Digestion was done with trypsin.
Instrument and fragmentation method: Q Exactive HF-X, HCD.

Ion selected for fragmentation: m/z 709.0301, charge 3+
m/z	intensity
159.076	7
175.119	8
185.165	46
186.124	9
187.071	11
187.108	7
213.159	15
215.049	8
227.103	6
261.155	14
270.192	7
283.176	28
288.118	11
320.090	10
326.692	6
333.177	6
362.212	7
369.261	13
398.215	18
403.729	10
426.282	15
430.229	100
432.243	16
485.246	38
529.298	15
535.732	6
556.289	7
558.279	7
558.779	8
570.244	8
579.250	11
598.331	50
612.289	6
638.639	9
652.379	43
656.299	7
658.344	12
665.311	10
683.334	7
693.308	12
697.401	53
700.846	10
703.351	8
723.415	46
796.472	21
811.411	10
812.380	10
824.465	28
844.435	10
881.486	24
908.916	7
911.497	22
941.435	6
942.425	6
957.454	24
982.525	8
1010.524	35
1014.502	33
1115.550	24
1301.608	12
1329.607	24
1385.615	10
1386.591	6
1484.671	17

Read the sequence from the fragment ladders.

A precursor at m/z 709.0301 with charge 3+ means a neutral mass of 2124.068 Da.

y ladder from the C-terminus, baseline water + proton = 19.018:
y? 261.155: +242.137 = a mass that would fit E + L/I, or K + N
y? 398.215: +137.060 = H
y? 485.246: +87.031 = S
y? 598.331: +113.085 = L/I
y? 697.401: +99.070 = V
y? 796.472: +99.071 = V
y? 911.497: +115.025 = D
y? 1014.502: +103.005 = C
y? 1115.550: +101.048 = T
y? 1301.608: +186.058 = a mass that would fit A + D, or E + G
Difference between MH+ and the last y ion: 823.47 = a stretch of undetermined residues

The b-ion series, read from the N-terminus, with a start of 1.007 (one proton):
b2 270.192: +269.185 = a mass that would fit L/I + R
b3 369.261: +99.069 = V
b4 426.282: +57.021 = G
b6 652.379: +226.097 = a mass that would fit E + P
b7 723.415: +71.036 = A
b8 824.465: +101.050 = T
b9 881.486: +57.021 = G
b10 1010.524: +129.038 = E
b? 1329.607: +319.083 = a stretch of undetermined residues

Together the steps give [269.185]VG[226.097]ATGETCDVVLSH[242.137], with each open stretch written as its mass. Read L as L or I.

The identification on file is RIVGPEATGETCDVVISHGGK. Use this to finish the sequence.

RI accounts for the 269.185 gap (calc. 269.185).
PE accounts for the 226.097 gap (calc. 226.095).
GGK accounts for the 242.137 gap (calc. 242.138).
Calculated mass 2124.063 Da; observed 2124.068 Da.

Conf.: 0.99
Fragment annotation: 697.401 [y7], 598.331 [y6], 185.165 [internal IV-CO], 723.415 [b7], 652.379 [b6], 485.246 [y5], 1010.524 [b10], 1014.502 [y10], 824.465 [b8], 1329.607 [b13], 881.486 [b9], 1115.550 [y11], 911.497 [y9], 796.472 [y8], 398.215 [y4], 432.243 [b9-H2O^2], 426.282 [b4], 213.159 [internal IV], 261.155 [y3], 369.261 [b3], 1301.608 [y13], 187.071 [internal GE], 288.118 [internal TGE], 665.311 [b13^2], 403.729 [b8-H2O^2], 320.090 [internal TCD], 186.124 [y2-H2O], 558.779 [y11^2 isotope], 703.351 [parent-NH3^3], 982.525 [a10], 362.212 [b7^2], 556.289 [b11^2], 159.076 [internal TG], 558.279 [y11^2], 656.299 [b13-H2O^2], 187.108 [y2-NH3], 270.192 [b2], 227.103 [internal PE], 326.692 [b6^2]